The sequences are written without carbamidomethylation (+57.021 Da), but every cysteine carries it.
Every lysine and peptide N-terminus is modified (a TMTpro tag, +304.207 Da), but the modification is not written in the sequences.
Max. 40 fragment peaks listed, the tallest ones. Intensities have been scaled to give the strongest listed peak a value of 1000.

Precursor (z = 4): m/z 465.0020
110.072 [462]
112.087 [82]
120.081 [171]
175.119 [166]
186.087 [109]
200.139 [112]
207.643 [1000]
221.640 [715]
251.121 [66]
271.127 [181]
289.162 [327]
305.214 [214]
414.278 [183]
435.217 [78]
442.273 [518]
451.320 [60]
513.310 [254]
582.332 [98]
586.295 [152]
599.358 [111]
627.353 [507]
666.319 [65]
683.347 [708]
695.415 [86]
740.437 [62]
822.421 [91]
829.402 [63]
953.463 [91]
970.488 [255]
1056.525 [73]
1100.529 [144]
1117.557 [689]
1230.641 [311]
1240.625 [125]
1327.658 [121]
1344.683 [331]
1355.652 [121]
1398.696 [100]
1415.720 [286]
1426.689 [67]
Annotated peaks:
y1 +R	175.119
y2 +N	289.162
y5 +PAE	586.295
y6 +P	683.347
y8 +MR	970.488
y9 +F	1117.557
y10 +I	1230.641
y11 +N	1344.683
y12 +A	1415.720
b1 +H	442.273
b1^2	221.640
b2 +A	513.310
b3 +N	627.353
b4 +I	740.437
y6-17	666.319
y7-17	822.421
y8-17	953.463
y9-17	1100.529
y11-17	1327.658
y12-17	1398.696
a1	414.278
a3	599.358
internal-AN	186.087
internal-FMR	435.217
H immonium	110.072
R-17 immonium	112.087
F immonium	120.081
whole tag	305.214
Ranking:
* HANIFMRPPAENR | 0.99
Mods: only the fixed ones
Elemental formula: C75[13C]7H130N24[15N]2O21S
Calculated monoisotopic mass: 1855.9800 Da
Source protein: Matrix Gla protein (MGP, A0A9F2PLX0)
Protein's organism: Python bivittatus
Precursor neutral mass: 1855.979 Da

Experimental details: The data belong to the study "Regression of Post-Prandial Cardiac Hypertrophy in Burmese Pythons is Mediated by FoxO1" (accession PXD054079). The biological material was derived from Python bivittatus. Conditions of this sample: material: heart ventricle tissue; mixed: pooled feeding timepoints (TMT multiplex). Proteolysis was carried out with trypsin. Measurements were performed with Q Exactive HF-X as the instrument. The peak lists were processed by MaxQuant, which moves fragments of known charge to their 1+ m/z.